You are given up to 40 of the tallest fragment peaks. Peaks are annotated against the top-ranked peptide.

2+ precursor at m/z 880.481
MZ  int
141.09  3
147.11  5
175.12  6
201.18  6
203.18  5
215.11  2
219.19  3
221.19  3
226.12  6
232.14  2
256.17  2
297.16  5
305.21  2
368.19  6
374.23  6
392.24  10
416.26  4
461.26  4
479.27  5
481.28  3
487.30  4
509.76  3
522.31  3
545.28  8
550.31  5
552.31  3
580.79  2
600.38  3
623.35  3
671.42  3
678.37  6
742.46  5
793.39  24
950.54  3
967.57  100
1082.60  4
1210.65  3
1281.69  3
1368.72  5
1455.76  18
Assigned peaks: 967.57: y10, 793.39: b5, 392.24: b1, 175.12: y1, 678.37: b4, 368.19: internal-PQAA, 226.12: internal-PQ, 1368.72: y14, 479.27: b2, 550.31: b3, 297.16: internal-PQA, 742.46: y8, 1082.60: y11, 487.30: y5, 461.26: b2-H2O, 416.26: y4, 1281.69: y13, 671.42: y7, 552.31: internal-PQAALA, 600.38: y6, 1210.65: y12, 950.54: y10-NH3, 522.31: a3, 481.28: internal-PQAAL, 256.17: internal-AAL, 232.14: y2, 215.11: y2-NH3
Call: (+304.21)-SSAQDPQAALAALGR (confident)
Mods: an iTRAQ 8-plex tag on the N-terminus | Formula: C67[13C]7H126N23[15N]O25 | Matched intensity: 78% | Bonds covered: 12 of 14 | Precursor neutral mass: 1758.947 Da

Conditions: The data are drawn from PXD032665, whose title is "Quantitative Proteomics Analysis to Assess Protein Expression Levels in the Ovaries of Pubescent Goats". The biological source of the sample is Capra hircus. The sample: strain: Anhui white goat; material: ovary; itraq mix: prepubertal and pubertal ovaries. Digestion protease: trypsin. The spectra were recorded on Q Exactive HF.